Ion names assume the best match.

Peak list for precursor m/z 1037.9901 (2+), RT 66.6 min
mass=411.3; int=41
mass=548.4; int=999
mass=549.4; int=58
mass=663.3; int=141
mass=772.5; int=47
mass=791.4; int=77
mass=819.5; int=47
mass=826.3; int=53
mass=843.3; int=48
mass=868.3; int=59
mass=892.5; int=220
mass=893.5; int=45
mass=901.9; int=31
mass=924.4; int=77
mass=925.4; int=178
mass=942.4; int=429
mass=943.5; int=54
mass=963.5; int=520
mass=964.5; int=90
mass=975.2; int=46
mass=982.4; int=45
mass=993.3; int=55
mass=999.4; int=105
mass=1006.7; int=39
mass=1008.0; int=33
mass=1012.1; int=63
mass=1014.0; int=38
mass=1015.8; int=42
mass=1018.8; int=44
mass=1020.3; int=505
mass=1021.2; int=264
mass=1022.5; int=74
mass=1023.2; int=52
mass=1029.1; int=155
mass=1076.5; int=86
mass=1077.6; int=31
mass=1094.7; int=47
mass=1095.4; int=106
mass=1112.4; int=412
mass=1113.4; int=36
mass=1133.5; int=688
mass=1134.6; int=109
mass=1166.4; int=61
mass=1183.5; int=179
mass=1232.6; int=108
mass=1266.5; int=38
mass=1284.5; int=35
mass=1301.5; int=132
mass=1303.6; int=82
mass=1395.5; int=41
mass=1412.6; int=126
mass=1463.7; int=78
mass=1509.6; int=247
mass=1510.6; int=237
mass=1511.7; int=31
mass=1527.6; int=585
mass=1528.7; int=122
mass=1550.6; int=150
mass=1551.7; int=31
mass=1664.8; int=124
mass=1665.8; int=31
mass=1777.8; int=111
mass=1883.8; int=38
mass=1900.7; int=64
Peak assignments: 548.4 = y4 | 663.3 = y5 | 791.4 = y6 | 892.5 = y7 | 963.5 = y8 | 1076.5 = y9 | 1133.5 = y10 | 1232.6 = y11 | 1303.6 = y12 | 1463.7 = y13 | 1550.6 = y14 | 1664.8 = y15 | 1777.8 = y16 | 411.3 = b3 | 843.3 = b7 | 942.4 = b8 | 999.4 = b9 | 1112.4 = b10 | 1183.5 = b11 | 1284.5 = b12 | 1412.6 = b13 | 1527.6 = b14 | 1900.7 = b17 | 826.3 = b7-17 | 924.4 = b8-18 | 925.4 = b8-17 | 982.4 = b9-17 | 1095.4 = b10-17 | 1166.4 = b11-17 | 1266.5 = b12-18 | 1395.5 = b13-17 | 1509.6 = b14-18 | 1883.8 = b17-17 | 1029.1 = precursor-18^2 | 549.4 = y4 isotope | 893.5 = y7 isotope | 943.5 = b8 isotope | 964.5 = y8 isotope | 1077.6 = y9 isotope | 1113.4 = b10 isotope | 1134.6 = y10 isotope | 1528.7 = b14 isotope | 1551.7 = y14 isotope | 1665.8 = y15 isotope
Best hit: C[Carbamidomethyl]HLNSC[Carbamidomethyl]AVGIATQDPYLR [firm]
PTMs: carbamidomethylation on C1 and carbamidomethylation on C6
Formula: C87H139N27O28S2
Explained intensity: 79%
Protein: Glutamate synthase [NADH] (GLT1, Q12680)
Organism: Saccharomyces cerevisiae
Neutral mass: 2073.966 Da
Order taken from the database: C1-H2, P15-L17

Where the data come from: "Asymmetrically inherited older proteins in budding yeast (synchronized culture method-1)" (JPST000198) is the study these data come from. Species sampled: Saccharomyces cerevisiae. Sample conditions: material: daughter cells; treatment: alpha-factor synchronization; time: one cell cycle after G1 release; fraction: fraction 12. Proteolysis was carried out with trypsin. Data were collected on LTQ Orbitrap. MS2 resolution: low (0.5 m/z tolerance).